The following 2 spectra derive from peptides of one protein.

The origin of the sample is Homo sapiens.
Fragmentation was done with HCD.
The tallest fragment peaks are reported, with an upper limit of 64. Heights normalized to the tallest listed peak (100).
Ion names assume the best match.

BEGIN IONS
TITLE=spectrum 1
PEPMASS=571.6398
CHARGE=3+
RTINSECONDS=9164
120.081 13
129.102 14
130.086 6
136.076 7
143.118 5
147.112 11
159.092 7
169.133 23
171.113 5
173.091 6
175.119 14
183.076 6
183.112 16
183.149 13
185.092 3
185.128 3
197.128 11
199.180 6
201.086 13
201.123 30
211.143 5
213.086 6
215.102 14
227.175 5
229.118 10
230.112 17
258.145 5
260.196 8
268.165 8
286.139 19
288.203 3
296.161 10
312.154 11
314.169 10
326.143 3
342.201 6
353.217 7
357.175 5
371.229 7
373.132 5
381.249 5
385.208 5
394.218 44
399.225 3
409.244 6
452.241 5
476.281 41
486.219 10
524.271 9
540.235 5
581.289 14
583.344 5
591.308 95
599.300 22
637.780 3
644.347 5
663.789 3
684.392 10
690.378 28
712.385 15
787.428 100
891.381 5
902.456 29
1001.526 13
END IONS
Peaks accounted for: 787.428: y7; 591.308: y5; 394.218: y7^2; 476.281: y4; 201.123: int. LD-CO; 902.456: y8; 690.378: y6; 169.133: int. PV-CO; 599.300: b6; 286.139: int. LDG; 712.385: b7; 215.102: int. VD; 175.119: y1; 581.289: b6-H2O; 1001.526: y9; 201.086: b2; 312.154: int. VDP; 197.128: int. PV; 314.169: b3; 684.392: a7; 229.118: int. LD; 296.161: y5^2; 524.271: b5-H2O; 213.086: int. DP; 183.076: b2-H2O; 173.091: a2; 199.180: int. IL-CO; 409.244: b4-H2O; 342.201: int. ILD; 385.208: y7-H2O^2; 143.118: int. GI-CO; 171.113: int. GI; 227.175: int. IL; 185.092: int. DP-CO; 399.225: int. ILDG; 185.128: int. AI; 288.203: y2
Peptide call: EAILDGIVDPVDSTLR
Certainty: 99%
Next best: none

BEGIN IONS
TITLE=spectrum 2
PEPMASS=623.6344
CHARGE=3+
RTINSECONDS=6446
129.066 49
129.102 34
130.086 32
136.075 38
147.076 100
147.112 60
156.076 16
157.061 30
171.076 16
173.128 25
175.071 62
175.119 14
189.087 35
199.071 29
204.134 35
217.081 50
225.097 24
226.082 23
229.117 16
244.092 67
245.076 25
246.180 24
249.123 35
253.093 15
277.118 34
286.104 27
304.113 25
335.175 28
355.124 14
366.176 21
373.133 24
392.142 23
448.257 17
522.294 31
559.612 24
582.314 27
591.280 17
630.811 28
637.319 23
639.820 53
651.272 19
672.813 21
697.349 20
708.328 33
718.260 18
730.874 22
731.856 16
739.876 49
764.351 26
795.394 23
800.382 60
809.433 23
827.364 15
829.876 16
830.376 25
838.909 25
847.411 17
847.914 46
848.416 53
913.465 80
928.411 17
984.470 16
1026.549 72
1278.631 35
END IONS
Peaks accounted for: 147.076: a2; 913.465: y7; 1026.549: y8; 244.092: b3-H2O; 175.071: b2; 800.382: y6; 147.112: y1; 848.416: y14^2+i; 639.820: y10^2; 217.081: int. SE; 739.876: y12^2; 847.914: y14^2; 136.075: imm Y; 1278.631: y10; 249.123: int. EF-CO; 189.087: int. SE-CO; 129.102: y1-H2O; 277.118: int. EF; 130.086: y1-NH3; 522.294: y4; 157.061: b2-H2O; 199.071: int. SE-H2O; 630.811: y10-H2O^2; 582.314: y9^2; 286.104: int. SSE-H2O; 304.113: int. SSE; 838.909: y14-H2O^2; 245.076: int. DE; 373.133: b4-H2O; 246.180: y2; 225.097: int. N(+0.98)H-CO; 795.394: y13-H2O^2; 637.319: y5; 392.142: int. DEF; 730.874: y12-H2O^2; 366.176: int. LN(+0.98)H; 229.117: int. LN(+0.98); 253.093: int. N(+0.98)H
Peptide call: SSSESLN(+0.98)HLLYDEFVK
Certainty: 99%
Next best: none

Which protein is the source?
DNA-dependent protein kinase catalytic subunit (PRKDC, P78527).